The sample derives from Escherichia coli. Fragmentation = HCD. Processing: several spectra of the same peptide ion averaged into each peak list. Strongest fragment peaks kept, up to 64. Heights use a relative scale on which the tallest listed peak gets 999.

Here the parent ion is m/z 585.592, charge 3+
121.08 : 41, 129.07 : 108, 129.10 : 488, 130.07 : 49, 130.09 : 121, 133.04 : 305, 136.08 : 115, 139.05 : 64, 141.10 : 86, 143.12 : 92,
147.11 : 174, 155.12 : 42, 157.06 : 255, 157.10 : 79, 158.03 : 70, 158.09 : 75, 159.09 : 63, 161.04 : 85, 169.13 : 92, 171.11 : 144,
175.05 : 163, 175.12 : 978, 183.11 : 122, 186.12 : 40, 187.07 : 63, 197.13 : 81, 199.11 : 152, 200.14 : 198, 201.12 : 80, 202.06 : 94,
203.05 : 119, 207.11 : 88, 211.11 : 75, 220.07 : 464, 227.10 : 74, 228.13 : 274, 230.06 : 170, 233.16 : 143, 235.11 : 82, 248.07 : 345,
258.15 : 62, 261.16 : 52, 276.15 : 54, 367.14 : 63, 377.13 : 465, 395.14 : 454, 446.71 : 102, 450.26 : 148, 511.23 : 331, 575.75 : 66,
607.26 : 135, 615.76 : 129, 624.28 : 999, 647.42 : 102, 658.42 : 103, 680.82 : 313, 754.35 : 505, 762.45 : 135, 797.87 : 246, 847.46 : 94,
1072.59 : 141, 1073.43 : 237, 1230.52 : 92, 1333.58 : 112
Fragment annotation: 175.12 is y1 | 607.26 is y4 | 446.71 is y6^2+ | 511.23 is y7^2+ | 575.75 is y8^2+ | 624.28 is y9^2+ | 680.82 is y10^2+ | 754.35 is y11^2+ | 797.87 is y12^2+ | 248.07 is b2 | 395.14 is b3 | 158.09 is y1-NH3 | 1230.52 is y9-NH3 | 615.76 is y9-NH3^2+ | 230.06 is b2-H2O | 377.13 is b3-H2O | 133.04 is a1 | 220.07 is a2 | 367.14 is a3 | 199.11 is internal-PE-CO | 207.11 is internal-SF-CO | 227.10 is internal-PE | 233.16 is internal-FL-CO | 235.11 is internal-SF | 261.16 is internal-FL | 159.09 is W immonium
Proposed peptides:
1. C(+57.02)SFLPEEREWMDR 99%
Chemical formula: C75H111N21O24S2
Protein match: Exodeoxyribonuclease III (xthA, P09030)
Protein positions: 177-189